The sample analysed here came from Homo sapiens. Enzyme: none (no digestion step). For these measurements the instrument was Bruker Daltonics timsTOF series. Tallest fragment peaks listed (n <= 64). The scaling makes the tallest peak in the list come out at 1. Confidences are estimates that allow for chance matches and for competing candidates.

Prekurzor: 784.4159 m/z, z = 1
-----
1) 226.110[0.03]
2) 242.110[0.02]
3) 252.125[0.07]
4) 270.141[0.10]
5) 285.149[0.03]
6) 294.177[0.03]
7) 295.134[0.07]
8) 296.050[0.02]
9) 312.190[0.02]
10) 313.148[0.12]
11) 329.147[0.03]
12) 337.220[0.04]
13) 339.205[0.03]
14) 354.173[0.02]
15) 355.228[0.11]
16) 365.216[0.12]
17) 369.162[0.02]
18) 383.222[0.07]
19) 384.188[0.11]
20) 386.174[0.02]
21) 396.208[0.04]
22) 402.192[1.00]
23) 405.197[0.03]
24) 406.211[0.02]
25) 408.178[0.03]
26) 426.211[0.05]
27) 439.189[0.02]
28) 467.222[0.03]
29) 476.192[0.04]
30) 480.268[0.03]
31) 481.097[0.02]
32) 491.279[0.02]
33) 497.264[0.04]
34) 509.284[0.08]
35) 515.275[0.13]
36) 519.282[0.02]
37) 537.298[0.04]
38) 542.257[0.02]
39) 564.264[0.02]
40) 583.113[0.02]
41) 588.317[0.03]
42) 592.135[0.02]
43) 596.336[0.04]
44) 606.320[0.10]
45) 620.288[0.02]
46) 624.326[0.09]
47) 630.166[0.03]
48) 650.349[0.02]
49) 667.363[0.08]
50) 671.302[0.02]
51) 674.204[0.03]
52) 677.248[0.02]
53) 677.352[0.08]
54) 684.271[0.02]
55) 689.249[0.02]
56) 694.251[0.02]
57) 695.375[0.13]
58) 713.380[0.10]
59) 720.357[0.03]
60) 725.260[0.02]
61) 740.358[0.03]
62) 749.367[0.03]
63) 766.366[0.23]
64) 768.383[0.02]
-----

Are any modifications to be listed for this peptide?
Modifications to report: none.

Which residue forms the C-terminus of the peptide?
A (alanine).

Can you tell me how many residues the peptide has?
Its length is 9 residues.

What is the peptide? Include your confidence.
APTLPGSAA, probability 0.99

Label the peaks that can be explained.
242.110 internal PGS, 270.141 b3, 294.177 internal PTL-H2O, 312.190 internal PTL, 313.148 internal PGSA, 355.228 a4, 365.216 b4-H2O, 383.222 b4, 384.188 y5-H2O, 402.192 y5, 480.268 b5, 497.264 y6-H2O, 515.275 y6, 519.282 b6-H2O, 537.298 b6, 596.336 a7, 606.320 b7-H2O, 624.326 b7, 667.363 a8, 677.352 b8-H2O, 695.375 b8, 713.380 y8